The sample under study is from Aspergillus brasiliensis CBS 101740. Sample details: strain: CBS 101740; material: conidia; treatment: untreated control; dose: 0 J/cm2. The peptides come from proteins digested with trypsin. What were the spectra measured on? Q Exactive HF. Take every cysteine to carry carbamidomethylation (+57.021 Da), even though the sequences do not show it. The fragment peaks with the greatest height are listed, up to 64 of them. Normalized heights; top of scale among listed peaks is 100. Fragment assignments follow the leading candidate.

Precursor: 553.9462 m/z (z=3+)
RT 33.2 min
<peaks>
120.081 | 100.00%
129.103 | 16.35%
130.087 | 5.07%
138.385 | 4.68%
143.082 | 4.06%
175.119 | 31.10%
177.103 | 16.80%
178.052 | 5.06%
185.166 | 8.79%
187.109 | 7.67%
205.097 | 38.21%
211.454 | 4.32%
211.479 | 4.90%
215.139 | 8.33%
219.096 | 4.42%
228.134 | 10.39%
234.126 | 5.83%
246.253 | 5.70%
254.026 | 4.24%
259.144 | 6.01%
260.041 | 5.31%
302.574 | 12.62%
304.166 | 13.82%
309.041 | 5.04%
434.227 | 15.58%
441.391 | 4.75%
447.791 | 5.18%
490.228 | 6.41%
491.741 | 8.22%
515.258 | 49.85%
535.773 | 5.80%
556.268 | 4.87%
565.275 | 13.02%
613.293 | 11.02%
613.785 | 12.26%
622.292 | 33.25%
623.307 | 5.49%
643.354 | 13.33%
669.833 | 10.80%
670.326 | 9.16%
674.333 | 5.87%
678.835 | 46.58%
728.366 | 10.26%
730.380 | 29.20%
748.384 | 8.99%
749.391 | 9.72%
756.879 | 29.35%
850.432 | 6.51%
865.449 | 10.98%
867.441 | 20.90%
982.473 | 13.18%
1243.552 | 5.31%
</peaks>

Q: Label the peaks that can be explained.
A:
immonium F: 120.081
y1: 175.119
a2: 177.103
b2: 205.097
LN internal: 228.134
b3: 304.166
y7(2+): 434.227
LNFD internal: 490.228
y8(2+): 491.741
y4: 515.258
y9-H2O(2+): 556.268
y9(2+): 565.275
b11-NH3(2+): 613.293
y10-NH3(2+): 613.785
y10(2+): 622.292
y5: 643.354
y11-H2O(2+): 669.833
y11-NH3(2+): 670.326
y11(2+): 678.835
y12(2+): 728.366
y6: 730.380
y13(2+): 756.879
y7-NH3: 850.432
y7: 867.441
y8: 982.473

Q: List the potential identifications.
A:
  FGVLNFDHSKPQDR (0.99)

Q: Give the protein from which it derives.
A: DUF676 domain-containing protein (ASPBRDRAFT_171236, A0A1L9URE2), residues 314 to 327.

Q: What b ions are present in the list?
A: b2 and b3.